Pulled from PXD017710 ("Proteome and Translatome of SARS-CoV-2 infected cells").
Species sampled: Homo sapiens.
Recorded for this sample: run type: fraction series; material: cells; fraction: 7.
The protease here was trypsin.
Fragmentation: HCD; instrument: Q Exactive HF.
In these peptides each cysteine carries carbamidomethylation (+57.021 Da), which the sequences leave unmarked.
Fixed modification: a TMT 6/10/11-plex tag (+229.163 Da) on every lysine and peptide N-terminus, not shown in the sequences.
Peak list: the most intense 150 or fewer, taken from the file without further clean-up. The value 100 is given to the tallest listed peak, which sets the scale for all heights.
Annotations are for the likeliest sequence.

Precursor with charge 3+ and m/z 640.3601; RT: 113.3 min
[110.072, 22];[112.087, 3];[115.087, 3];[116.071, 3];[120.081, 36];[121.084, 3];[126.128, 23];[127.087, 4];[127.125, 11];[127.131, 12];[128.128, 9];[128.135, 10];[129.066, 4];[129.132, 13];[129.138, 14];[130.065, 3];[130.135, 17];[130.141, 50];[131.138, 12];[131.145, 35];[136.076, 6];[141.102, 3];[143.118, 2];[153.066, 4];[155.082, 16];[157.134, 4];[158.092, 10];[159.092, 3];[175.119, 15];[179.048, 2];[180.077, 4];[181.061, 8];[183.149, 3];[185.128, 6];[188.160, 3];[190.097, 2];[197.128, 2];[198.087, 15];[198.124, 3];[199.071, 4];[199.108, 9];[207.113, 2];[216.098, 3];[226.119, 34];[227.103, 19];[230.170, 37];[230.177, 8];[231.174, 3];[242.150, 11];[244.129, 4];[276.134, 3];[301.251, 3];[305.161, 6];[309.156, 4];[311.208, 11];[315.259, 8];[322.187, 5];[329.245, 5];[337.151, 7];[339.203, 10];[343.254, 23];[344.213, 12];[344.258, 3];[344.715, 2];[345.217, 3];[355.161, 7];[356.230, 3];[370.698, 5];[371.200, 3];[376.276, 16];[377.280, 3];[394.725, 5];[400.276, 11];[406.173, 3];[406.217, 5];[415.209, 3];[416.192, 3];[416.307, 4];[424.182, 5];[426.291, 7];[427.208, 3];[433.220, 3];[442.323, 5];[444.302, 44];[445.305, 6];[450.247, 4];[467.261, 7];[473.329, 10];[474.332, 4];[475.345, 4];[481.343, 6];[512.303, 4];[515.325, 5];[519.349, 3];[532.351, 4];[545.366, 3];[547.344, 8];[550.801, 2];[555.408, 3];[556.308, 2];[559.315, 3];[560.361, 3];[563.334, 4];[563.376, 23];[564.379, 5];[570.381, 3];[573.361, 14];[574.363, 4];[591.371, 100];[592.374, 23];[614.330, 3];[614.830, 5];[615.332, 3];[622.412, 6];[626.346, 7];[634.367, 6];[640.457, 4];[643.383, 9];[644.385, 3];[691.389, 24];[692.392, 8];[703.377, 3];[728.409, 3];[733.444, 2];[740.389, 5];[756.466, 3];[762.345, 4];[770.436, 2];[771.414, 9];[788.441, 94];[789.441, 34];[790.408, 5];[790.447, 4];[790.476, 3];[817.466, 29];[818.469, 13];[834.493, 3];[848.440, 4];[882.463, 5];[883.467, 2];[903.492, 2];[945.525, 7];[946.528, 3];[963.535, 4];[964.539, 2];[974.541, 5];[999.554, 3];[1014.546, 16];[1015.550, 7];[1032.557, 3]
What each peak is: immonium R-NH3 112.09, immonium F 120.08, immonium F isotope 121.08, reporter ion 126.13, internal-PG-CO 127.09, reporter ion 127.13, reporter ion 127.13, reporter ion 128.13, reporter ion 128.14, internal-GA 129.07, reporter ion 129.13, reporter ion 129.14, reporter ion 130.14, reporter ion 130.14, reporter ion 131.14, reporter ion 131.15, internal-PG 155.08, internal-AL-CO 157.13, y1-NH3+ 158.09, y1+ 175.12, internal-AL 185.13, internal-VP 197.13, internal-QS-H2O 198.09, internal-PE-CO 199.11, internal-QS 216.10, internal-PGA 226.12, internal-PE 227.10, cleaved tag 230.17, cleaved tag isotope 231.17, internal-LQ 242.15, internal-QF 276.13, y2-NH3+ 305.16, a1+ 315.26, y2+ 322.19, internal-PEQ-H2O 337.15, internal-PGAL 339.20, b1+ 343.25, b1+ isotope 344.26, internal-PEQ 355.16, y7++ 394.73, a2+ 416.31, b2-H2O+ 426.29, y3-NH3+ 433.22, b2+ 444.30, b2+ isotope 445.31, y3+ 450.25, internal-PGALQ 467.26, y4+ 563.33, a3+ 563.38, a3+ isotope 564.38, b3-H2O+ 573.36, b3-H2O+ isotope 574.36, b3+ 591.37, b3+ isotope 592.37, internal-PGALQF 614.33, y5+ 634.37, y6+ 691.39, y6+ isotope 692.39, y7-NH3+ 771.41, y7+ 788.44, y7+ isotope 789.44, y7+ 2nd isotope 790.45, b5+ 817.47, b5+ isotope 818.47, b6+ 945.53, b6+ isotope 946.53, y9+ 974.54, b7-H2O+ 1014.55, b7-H2O+ isotope 1015.55, b7+ 1032.56
Rank 1: LTFPEQSVPGALQFR
Probability: 0.99
Could also be: none in contention
Chemical formula: C86[13C]4H140N21[15N]O24; Monoisotopic mass: 1918.0515 Da; Intensity explained: 74%; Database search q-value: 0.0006; Protein match: 2'-5'-oligoadenylate synthase 3 (OAS3, Q9Y6K5); Residues: 118-132; Neutral mass: 1918.058 Da; Residues the ladder does not order: P4-E5